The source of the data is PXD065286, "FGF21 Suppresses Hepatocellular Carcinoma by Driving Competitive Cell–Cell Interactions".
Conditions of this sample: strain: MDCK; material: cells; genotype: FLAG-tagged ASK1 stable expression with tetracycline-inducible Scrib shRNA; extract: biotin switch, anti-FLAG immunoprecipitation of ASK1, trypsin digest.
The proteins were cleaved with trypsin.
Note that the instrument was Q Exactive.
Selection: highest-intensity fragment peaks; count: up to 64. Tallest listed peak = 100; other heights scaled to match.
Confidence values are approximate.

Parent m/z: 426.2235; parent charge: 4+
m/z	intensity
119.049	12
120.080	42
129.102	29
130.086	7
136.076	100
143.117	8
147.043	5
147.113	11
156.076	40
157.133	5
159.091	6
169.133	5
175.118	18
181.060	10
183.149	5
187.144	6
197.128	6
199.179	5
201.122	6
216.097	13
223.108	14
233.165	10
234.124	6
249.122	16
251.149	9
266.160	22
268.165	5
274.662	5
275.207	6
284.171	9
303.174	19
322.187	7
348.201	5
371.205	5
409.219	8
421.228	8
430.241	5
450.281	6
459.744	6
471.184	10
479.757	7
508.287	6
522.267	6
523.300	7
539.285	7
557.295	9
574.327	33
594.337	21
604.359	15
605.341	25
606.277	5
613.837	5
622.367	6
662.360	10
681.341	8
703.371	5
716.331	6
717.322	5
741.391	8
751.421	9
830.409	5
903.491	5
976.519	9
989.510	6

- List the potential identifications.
  YSQPLHEEIALHKH [confident, 99%]

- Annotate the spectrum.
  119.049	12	?
120.080	42	?
129.102	29	?
130.086	7	?
136.076	100	Imm-Y
143.117	8	?
147.043	5	?
147.113	11	?
156.076	40	y1
157.133	5	?
159.091	6	?
169.133	5	?
175.118	18	?
181.060	10	?
183.149	5	?
187.144	6	?
197.128	6	?
199.179	5	?
201.122	6	?
216.097	13	?
223.108	14	a2
233.165	10	?
234.124	6	?
249.122	16	?
251.149	9	?
266.160	22	y2-18
268.165	5	?
274.662	5	?
275.207	6	?
284.171	9	y2
303.174	19	y5^2
322.187	7	internal ALH
348.201	5	internal PLH
371.205	5	?
409.219	8	?
421.228	8	y3
430.241	5	?
450.281	6	internal ALHK
459.744	6	?
471.184	10	?
479.757	7	y8-18^2
508.287	6	?
522.267	6	?
523.300	7	?
539.285	7	?
557.295	9	y9^2
574.327	33	?
594.337	21	?
604.359	15	?
605.341	25	y5
606.277	5	?
613.837	5	y10^2
622.367	6	?
662.360	10	y11^2
681.341	8	?
703.371	5	?
716.331	6	?
717.322	5	?
741.391	8	?
751.421	9	?
830.409	5	?
903.491	5	?
976.519	9	y8
989.510	6	?

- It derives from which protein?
  mitogen-activated protein kinase kinase kinase (MAP3K5, A0A8C0M897), residues 710 to 723.

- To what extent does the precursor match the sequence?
  The computed m/z is 426.2231; the error is therefore +0.8 ppm.

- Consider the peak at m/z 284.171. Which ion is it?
  The m/z 284.171 peak is y2, meaning the last 2 residues (KH), charge 1+.